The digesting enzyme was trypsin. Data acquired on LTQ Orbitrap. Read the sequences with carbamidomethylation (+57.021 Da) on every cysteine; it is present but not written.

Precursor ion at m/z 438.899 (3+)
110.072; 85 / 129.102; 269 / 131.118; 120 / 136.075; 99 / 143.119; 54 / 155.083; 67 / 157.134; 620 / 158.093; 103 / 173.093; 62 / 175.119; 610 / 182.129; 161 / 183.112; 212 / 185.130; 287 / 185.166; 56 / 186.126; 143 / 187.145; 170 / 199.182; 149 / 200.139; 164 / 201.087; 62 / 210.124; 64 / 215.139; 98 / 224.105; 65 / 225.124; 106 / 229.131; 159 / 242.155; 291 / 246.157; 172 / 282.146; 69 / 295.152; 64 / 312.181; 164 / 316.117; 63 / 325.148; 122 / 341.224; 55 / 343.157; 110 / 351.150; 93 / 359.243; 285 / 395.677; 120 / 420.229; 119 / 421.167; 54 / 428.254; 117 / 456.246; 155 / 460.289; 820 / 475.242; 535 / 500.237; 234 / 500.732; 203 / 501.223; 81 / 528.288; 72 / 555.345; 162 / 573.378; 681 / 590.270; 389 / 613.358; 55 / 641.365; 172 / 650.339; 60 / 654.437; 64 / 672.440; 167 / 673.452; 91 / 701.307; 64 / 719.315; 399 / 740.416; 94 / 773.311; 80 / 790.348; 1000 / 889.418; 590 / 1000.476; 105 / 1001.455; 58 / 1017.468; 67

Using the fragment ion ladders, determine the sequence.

Precursor m/z 438.899 at 3+ works out to 1313.675 Da neutral mass.

y series | from C-terminus | start H2O + H+ (19.018):
y1 175.119: +156.101 = R
y2 312.181: +137.062 = H
y3 475.242: +163.061 = Y
y4 590.270: +115.028 = D
y5 719.315: +129.045 = E
y6 790.348: +71.033 = A
y7 889.418: +99.070 = V
y8 1017.468: +128.050 = Q
From the last y ion to the whole peptide (MH+): 297.21 = a stretch of undetermined residues

What the steps support is (297.21 Da)QVAEDYHR; they leave the rest open.

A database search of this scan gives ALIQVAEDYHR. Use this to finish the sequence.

297.21 Da is ALI, whose residues add up to 297.205.
Calculated mass 1313.673 Da; observed 1313.675 Da.

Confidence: 0.99
Peak identities: 175.119 y(1), 312.181 y(2), 475.242 y(3), 590.270 y(4), 719.315 y(5), 790.348 y(6), 395.677 y(6)²⁺, 889.418 y(7), 1017.468 y(8), 185.130 b(2), 158.093 y(1)-NH3, 295.152 y(2)-NH3, 701.307 y(5)-H2O, 351.150 y(5)-H2O²⁺, 500.237 y(8)-H2O²⁺, 500.732 y(8)-NH3²⁺, 157.134 a(2), 173.093 int(AE-CO), 201.087 int(AE), 316.117 int(AED), 110.072 immonium H, 136.075 immonium Y